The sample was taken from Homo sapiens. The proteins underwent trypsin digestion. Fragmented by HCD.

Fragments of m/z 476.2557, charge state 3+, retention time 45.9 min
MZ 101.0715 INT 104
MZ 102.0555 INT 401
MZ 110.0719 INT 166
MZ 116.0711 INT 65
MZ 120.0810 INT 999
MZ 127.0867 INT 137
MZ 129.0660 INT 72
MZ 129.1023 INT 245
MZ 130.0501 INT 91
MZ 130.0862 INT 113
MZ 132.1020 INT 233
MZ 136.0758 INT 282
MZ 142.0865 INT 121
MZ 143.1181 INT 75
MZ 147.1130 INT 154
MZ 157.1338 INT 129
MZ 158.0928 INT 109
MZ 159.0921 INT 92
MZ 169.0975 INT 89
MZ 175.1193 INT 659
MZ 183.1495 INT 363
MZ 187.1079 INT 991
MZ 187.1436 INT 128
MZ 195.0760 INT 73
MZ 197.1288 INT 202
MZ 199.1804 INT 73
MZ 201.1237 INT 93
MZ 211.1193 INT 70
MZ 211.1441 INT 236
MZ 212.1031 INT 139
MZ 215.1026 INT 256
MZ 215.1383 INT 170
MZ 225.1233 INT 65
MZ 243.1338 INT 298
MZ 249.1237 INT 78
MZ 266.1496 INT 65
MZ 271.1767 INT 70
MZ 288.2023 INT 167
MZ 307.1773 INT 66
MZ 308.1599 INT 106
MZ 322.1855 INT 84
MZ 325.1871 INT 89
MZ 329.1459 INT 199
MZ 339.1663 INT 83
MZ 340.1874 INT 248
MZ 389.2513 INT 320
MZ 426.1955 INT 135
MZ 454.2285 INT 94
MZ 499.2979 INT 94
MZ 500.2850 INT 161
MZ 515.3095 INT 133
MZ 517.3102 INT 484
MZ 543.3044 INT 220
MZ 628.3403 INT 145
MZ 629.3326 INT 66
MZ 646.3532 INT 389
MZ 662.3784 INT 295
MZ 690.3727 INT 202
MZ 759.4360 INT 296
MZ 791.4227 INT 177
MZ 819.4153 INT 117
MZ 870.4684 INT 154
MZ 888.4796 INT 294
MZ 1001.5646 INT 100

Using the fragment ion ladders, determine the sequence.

Precursor neutral mass is 1425.745 Da (m/z 476.2557, charge state 3+).

y series from the C-terminal end, starting value H2O + H+ (19.018):
y1 175.1193: +156.1015 = R
y2 288.2023: +113.0830 = L/I
y3 389.2513: +101.0490 = T
y4 517.3102: +128.0589 = Q
y5 646.3532: +129.0430 = E
y6 759.4360: +113.0828 = L/I
y7 888.4796: +129.0436 = E
y8 1001.5646: +113.0850 = L/I
Remaining mass between the last y ion and MH+: 425.19 = a gap of unknown composition

The b series is read from the N-terminus and starts from a proton (1.007):
b2 215.1026: +214.0953 = a gap consistent with D + V
b3 329.1459: +114.0433 = N
b4 426.1955: +97.0496 = P

Putting the steps together: <214.0953>NPLELEQTLR. This is not a full sequence. Read L as L or I.

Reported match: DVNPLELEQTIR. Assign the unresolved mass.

Gap 214.0953 -> DV (214.095)
Peptide mass: 1425.746 Da (calculated).

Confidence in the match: 99%
Ion assignments: imm. Q 101.0715, imm. E 102.0555, y1-NH3 158.0928, y1 175.1193, internal PL-CO 183.1495, a2 187.1079, internal TI-CO 187.1436, internal TI-H2O 197.1288, internal PL 211.1441, internal NP 212.1031, b2 215.1026, internal TI 215.1383, internal LE-H2O 225.1233, internal LE 243.1338, y2-NH3 271.1767, y2 288.2023, internal NPL 325.1871, b3 329.1459, internal PLE 340.1874, y3 389.2513, b4 426.1955, internal NPLE 454.2285, y4-H2O 499.2979, y4-NH3 500.2850, y4 517.3102, y5-H2O 628.3403, y5-NH3 629.3326, y5 646.3532, y6 759.4360, y7-H2O 870.4684, y7 888.4796, y8 1001.5646